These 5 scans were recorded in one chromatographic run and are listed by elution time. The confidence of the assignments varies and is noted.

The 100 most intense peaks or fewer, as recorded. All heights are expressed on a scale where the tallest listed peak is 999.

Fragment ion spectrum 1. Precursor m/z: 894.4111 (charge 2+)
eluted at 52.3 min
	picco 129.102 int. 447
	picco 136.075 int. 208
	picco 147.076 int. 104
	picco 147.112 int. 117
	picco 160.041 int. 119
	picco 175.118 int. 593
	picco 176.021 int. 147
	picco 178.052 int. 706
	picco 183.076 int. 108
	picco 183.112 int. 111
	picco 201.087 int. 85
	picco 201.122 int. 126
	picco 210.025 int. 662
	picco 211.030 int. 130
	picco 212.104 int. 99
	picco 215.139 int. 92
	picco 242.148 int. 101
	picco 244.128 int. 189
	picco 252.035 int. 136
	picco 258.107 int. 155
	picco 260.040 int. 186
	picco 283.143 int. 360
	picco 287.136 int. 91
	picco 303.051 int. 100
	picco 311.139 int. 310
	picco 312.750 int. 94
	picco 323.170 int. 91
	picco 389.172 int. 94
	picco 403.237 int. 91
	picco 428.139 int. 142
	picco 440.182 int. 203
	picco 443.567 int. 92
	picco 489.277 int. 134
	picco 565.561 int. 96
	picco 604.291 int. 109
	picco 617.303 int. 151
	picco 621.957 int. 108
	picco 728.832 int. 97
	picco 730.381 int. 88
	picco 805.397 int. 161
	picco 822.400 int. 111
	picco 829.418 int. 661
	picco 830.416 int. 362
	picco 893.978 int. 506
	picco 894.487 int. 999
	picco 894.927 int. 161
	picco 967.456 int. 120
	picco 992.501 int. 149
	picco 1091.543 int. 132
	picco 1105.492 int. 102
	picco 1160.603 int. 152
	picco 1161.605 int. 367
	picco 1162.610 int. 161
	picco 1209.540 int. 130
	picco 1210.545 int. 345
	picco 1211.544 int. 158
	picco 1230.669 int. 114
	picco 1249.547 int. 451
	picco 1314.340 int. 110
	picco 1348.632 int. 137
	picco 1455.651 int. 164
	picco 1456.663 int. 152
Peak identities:
  175.118 y1 +R
  617.303 y6
  730.381 y7 +L
  1105.492 y10 +C(cam)TN
  1249.547 y12 +GS
  1348.632 y13 +V
  311.139 b2 +YF
  440.182 b3 +E
  283.143 a2
  244.128 int. VGS
  136.075 imm(Y)
Best candidate: YFEVGSC(cam)TNLGDAQAR (confidence 80%)
Precursor neutral mass: 1786.808 Da

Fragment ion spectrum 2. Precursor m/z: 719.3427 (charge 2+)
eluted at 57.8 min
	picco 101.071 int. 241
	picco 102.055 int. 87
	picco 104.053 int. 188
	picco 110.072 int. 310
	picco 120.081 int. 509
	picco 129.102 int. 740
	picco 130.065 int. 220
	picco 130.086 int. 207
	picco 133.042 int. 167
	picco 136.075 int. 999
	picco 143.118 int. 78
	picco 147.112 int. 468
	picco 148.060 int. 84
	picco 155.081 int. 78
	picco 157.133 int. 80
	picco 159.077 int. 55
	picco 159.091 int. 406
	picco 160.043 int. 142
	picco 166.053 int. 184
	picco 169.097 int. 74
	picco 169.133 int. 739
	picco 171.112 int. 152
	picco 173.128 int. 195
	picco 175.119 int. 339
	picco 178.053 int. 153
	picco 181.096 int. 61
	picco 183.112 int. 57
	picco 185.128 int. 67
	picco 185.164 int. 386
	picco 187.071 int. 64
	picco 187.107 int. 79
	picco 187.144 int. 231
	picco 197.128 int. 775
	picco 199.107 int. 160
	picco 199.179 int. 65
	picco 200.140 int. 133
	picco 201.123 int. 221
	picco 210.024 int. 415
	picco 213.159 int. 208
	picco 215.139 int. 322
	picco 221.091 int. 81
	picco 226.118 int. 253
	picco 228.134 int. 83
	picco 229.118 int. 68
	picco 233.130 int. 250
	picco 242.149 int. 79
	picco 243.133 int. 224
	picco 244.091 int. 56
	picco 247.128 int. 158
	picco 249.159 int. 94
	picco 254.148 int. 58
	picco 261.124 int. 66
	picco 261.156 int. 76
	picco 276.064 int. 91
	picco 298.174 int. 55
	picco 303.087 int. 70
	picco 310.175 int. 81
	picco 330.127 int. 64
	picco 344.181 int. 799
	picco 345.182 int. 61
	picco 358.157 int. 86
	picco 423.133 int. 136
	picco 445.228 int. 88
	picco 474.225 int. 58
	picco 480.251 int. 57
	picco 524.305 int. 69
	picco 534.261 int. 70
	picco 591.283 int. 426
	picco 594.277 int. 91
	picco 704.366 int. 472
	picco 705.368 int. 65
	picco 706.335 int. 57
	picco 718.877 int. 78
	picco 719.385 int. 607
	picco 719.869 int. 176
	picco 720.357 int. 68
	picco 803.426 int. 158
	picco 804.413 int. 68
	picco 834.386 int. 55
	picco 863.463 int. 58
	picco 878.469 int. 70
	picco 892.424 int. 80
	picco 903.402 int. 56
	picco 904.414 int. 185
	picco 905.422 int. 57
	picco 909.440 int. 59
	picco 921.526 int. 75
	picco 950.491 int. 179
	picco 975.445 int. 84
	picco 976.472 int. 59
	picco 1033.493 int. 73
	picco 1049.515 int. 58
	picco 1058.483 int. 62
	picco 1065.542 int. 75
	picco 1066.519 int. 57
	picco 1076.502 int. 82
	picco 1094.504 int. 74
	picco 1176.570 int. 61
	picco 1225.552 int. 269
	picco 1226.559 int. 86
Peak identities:
  148.060 y1 +E
  247.128 y2 +V
  344.181 y3 +P
  445.228 y4 +T
  243.133 b2 +LE
  358.157 b3 +D
  706.335 b6 +KYG
  892.424 b7 +W
  1094.504 b9 +TT
  229.118 y2-H2O
  975.445 b8-H2O
  1076.502 b9-H2O
  215.139 a2
  1066.519 a9
  298.174 int. TPV
  102.055 imm(E)
  136.075 imm(Y)
  159.091 imm(W)
  345.182 y3 isotope
Best candidate: LEDKYGWTTPVE (confidence 90%)
PTMs: none
Elemental formula: C66H96N14O22
Share of listed intensity explained: 22%
Precursor neutral mass: 1436.671 Da

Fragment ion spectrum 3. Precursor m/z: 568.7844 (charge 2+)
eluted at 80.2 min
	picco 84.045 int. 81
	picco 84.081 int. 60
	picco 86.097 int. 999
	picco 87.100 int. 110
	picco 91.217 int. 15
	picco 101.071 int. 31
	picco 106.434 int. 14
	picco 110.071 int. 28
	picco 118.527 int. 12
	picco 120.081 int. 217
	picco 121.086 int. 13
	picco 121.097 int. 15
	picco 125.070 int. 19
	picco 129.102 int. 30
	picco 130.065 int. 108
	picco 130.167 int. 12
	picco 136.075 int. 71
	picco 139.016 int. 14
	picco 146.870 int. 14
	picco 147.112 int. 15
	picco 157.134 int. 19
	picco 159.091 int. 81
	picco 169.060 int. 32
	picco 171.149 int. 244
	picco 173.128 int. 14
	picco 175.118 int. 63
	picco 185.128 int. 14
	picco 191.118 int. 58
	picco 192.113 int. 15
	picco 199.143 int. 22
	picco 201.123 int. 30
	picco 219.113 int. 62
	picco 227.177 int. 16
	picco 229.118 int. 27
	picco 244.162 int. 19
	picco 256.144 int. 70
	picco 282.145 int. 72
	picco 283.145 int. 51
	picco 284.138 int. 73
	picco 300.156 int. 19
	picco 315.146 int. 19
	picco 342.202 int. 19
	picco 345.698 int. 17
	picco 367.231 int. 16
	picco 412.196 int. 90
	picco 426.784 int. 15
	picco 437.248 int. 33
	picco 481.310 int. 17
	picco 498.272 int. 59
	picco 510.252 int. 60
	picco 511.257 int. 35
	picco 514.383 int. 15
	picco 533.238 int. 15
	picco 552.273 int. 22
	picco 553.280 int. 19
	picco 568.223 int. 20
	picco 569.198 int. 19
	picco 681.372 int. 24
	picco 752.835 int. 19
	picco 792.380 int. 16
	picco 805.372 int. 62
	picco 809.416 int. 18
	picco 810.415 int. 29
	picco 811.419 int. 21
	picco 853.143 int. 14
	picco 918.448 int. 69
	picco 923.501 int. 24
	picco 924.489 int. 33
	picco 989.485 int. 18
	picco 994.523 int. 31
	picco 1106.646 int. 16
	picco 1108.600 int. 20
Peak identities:
  175.118 y1 +R
  805.372 y6
  918.448 y7 +L
  989.485 y8 +A
  219.113 b2 +FA
  191.118 a2
  157.134 int. AL-CO
  185.128 int. AL
  86.097 imm(L/I)
  120.081 imm(F)
  159.091 imm(W)
  87.100 imm(L/I) isotope
  121.086 imm(F) isotope
Best candidate: FALGNWWSR (confidence 90%)
PTMs: none
Elemental formula: C55H73N15O12
Share of listed intensity explained: 47%
Precursor neutral mass: 1135.554 Da

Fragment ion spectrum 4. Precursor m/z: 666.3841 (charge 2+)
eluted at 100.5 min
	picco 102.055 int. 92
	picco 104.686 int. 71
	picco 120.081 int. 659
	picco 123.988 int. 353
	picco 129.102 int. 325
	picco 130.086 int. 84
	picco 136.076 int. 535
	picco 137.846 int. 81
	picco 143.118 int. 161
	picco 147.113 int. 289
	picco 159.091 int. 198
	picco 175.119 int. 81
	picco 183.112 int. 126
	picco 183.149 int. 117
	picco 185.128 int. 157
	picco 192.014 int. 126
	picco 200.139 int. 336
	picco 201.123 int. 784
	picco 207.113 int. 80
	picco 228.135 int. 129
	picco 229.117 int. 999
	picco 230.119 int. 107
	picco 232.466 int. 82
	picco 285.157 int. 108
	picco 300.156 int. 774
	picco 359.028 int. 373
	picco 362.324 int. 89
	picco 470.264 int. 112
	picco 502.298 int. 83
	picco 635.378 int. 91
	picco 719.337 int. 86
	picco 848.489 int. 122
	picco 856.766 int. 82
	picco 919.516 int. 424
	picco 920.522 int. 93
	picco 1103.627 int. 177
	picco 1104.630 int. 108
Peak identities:
  147.113 y1 +K
  635.378 y5
  848.489 y7 +NV
  919.516 y8 +A
  1103.627 y10 +AL
  229.117 b2 +VE
  300.156 b3 +A
  129.102 y1-H2O
  130.086 y1-NH3
  201.123 a2
  185.128 int. AL
  285.157 int. ANV
  102.055 imm(E)
  120.081 imm(F)
  230.119 b2 isotope
  920.522 y8 isotope
  1104.630 y10 isotope
Best candidate: VEALANVLDFLK (confidence 95%)
PTMs: none
Elemental formula: C62H102N14O18
Share of listed intensity explained: 62%
Precursor neutral mass: 1330.754 Da

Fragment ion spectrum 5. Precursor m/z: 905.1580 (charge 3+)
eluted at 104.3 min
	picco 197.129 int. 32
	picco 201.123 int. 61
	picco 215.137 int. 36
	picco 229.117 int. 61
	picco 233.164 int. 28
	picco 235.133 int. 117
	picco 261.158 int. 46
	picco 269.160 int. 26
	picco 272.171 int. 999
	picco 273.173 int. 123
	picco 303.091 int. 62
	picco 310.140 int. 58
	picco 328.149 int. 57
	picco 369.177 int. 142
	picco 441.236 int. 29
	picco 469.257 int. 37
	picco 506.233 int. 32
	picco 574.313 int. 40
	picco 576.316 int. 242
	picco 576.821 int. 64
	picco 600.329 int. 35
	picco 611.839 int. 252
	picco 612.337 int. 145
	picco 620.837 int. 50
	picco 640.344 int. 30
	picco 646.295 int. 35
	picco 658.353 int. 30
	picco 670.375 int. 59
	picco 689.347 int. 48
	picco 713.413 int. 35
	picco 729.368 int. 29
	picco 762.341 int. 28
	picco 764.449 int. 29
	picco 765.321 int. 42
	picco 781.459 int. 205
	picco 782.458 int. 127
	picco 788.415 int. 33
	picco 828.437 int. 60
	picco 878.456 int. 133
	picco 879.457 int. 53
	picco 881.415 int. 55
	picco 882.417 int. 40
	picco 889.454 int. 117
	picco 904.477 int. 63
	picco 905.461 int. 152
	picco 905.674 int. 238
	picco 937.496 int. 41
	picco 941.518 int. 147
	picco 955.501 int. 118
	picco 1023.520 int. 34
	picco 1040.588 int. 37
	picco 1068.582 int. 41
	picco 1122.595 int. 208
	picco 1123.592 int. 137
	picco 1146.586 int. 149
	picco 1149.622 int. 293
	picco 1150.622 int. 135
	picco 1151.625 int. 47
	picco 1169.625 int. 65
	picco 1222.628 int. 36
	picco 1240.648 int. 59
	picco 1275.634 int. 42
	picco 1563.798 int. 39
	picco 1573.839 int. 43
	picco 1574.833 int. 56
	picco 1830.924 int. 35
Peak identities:
  574.313 y5
  689.347 y6 +D
  788.415 y7 +V
  889.454 y8 +T
  1146.586 y11 +GTV
  1275.634 y12 +E
  197.129 b2 +VP
  955.501 b10
  1068.582 b11 +L
  1169.625 b12 +T
  1240.648 b13 +A
  201.123 y2-NH3
  937.496 b10-H2O
  1040.588 a11
Best candidate: VPTPTGSTTILTAVVEGTVTVDEINAK (confidence 90%)
PTMs: none
Elemental formula: C118H201N29O43
Share of listed intensity explained: 14%
Precursor neutral mass: 2712.452 Da

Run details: Proteolysis: trypsin. The measurements were made on Q Exactive HF.